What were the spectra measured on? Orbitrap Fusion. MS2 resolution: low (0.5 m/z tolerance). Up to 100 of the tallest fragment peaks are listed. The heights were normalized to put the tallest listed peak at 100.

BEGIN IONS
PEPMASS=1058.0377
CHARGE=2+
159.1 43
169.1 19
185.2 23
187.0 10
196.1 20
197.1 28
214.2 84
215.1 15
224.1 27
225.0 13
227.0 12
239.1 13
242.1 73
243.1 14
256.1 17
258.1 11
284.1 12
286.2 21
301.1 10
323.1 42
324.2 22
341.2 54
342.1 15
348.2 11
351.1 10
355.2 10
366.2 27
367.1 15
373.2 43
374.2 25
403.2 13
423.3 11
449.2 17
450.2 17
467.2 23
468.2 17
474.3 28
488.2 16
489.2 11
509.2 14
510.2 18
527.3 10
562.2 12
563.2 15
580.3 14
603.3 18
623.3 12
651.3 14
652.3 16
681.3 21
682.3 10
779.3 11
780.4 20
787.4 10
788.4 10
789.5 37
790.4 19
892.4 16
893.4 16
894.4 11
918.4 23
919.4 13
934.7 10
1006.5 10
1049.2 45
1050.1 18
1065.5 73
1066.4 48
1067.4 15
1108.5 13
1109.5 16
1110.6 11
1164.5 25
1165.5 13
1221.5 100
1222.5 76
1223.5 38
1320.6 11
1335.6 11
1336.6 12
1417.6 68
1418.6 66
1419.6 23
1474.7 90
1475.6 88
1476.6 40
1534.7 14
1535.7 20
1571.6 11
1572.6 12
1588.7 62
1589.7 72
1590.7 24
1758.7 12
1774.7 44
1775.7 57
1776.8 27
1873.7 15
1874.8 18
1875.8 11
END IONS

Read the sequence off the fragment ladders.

Precursor at m/z 1058.0377 and 2+, hence neutral mass 2114.061 Da.

y series from the C-terminal end, starting value H2O + H+ (19.018):
y(n) 185.2: +166.2 = a gap, not read here
y(n) 256.1: +70.9 = A
y(n) 403.2: +147.1 = F
y(n) 474.3: +71.1 = A
y(n) 603.3: +129.0 = E
y(n) 789.5: +186.2 = W
y(n) 918.4: +128.9 = E
y(n) 1065.5: +147.1 = F
y(n) 1164.5: +99.0 = V
y(n) 1221.5: +57.0 = G
y(n) 1320.6: +99.1 = V
y(n) 1417.6: +97.0 = P
y(n) 1474.7: +57.1 = G
y(n) 1588.7: +114.0 = N
y(n) 1774.7: +186.0 = W
y(n) 1873.7: +99.0 = V
Step from the last y ion to MH+: 241.4 = tentatively K/Q + L/I, order unknown

b-ion series, N-terminus onward, starting at 1.007 (a proton):
b2 242.1: +241.1 = tentatively K/Q + L/I, order unknown
b3 341.2: +99.1 = V
b4 527.3: +186.1 = W
b(n) 894.4: +367.1 = a gap, not read here

That gives {241.1}VWNGPVGVFEWEAFA{166.2}; these steps do not settle the rest.

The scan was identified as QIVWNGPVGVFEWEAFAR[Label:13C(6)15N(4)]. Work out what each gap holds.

241.1: QI, 241.143 by calculation
166.2: R[Label:13C(6)15N(4)], 166.109 by calculation
The peptide's calculated mass is 2114.061 Da.

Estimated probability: 99%
Fragment matches: {"159.1": "immonium W", "185.2": "y1", "214.2": "a2", "224.1": "b2-H2O", "239.1": "y2-NH3", "242.1": "b2", "256.1": "y2", "323.1": "b3-H2O", "341.2": "b3", "403.2": "y3", "474.3": "y4", "509.2": "b4-H2O", "510.2": "b4-NH3", "527.3": "b4", "603.3": "y5", "623.3": "b5-H2O", "681.3": "b6-NH3", "682.3": "b6-NH3+i", "789.5": "y6", "790.4": "y6+i", "894.4": "b8", "918.4": "y7", "919.4": "y7+i", "1049.2": "precursor-H2O(2+)", "1065.5": "y8", "1066.4": "y8+i", "1164.5": "y9", "1165.5": "y9+i", "1221.5": "y10", "1222.5": "y10+i", "1320.6": "y11", "1417.6": "y12", "1418.6": "y12+i", "1474.7": "y13", "1475.6": "y13+i", "1588.7": "y14", "1589.7": "y14+i", "1774.7": "y15", "1775.7": "y15+i", "1873.7": "y16", "1874.8": "y16+i"}